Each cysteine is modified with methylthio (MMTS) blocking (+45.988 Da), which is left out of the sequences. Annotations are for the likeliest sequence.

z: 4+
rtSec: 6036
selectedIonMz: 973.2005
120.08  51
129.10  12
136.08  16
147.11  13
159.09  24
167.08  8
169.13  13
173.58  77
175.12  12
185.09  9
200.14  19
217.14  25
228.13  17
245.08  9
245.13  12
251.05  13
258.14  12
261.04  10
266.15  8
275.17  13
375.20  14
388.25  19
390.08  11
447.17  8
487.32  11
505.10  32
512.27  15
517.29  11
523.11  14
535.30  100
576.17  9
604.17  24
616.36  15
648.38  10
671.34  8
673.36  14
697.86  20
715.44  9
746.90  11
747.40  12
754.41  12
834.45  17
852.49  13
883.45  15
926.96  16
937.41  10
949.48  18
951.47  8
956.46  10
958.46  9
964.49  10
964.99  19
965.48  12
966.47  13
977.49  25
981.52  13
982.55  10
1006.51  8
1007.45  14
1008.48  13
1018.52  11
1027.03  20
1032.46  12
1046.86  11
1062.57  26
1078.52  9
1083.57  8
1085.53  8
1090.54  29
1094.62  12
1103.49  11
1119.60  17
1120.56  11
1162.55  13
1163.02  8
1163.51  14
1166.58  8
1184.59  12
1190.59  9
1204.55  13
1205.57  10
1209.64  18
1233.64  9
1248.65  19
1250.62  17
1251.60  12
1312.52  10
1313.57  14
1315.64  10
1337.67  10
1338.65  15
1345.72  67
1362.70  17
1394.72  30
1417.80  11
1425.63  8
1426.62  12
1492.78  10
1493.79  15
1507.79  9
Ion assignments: 147.11 is y1 +K, 275.17 is y2 +Q, 388.25 is y3 +L, 487.32 is y4 +V, 616.36 is y5 +E, 715.44 is y6 +V, 852.49 is y7 +H, 981.52 is y8 +E, 1094.62 is y9 +L, 1209.64 is y10 +D, 1394.72 is y12 +GQ, 697.86 is y12 2+, 1507.79 is y13 +L, 754.41 is y13 2+, 883.45 is y15 2+ +EE, 926.96 is y16 2+ +S, 977.49 is y17 2+ +T, 1027.03 is y18 2+ +V, 1083.57 is y19 2+ +I, 523.11 is b4, 129.10 is y1-H2O, 258.14 is y2-NH3, 1018.52 is y18-NH3 2+, 261.04 is b2-H2O, 390.08 is b3-H2O, 505.10 is b4-H2O, 604.17 is b5-H2O, 251.05 is a2, 447.17 is internal-TSEE, 159.09 is Imm-W
Top candidate: ECEDVMDWINDKEAIVTSEELGQDLEHVEVLQK
Probability: 0.99
Modifications: only the fixed ones
Molecular formula: C165H261N41O61S3
Share of listed intensity explained: 29%
Bond coverage: 18 of 32
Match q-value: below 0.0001
Protein's organism: Mus musculus
Probable second peptide in the scan: IMSSPWGEM[Oxidation]YNIFPSVLDWIPGPHK (3+, m/z 973.14): 245.13 is b2, 535.30 is y5, 648.38 is y6, 834.45 is y7, 949.48 is y8, 1062.57 is y9, 1345.72 is y12, 1492.78 is y13

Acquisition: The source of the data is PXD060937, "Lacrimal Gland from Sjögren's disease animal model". Origin (species): Mus musculus. Sample conditions: material: lacrimal gland; strain: BALB/c; health: healthy control; time: 38 weeks of age; extract: urea lysate, S-Trap tryptic digest. The protein sample was treated with trypsin for digestion. The instrument in this experiment was Orbitrap Fusion ETD; ions were fragmented by HCD.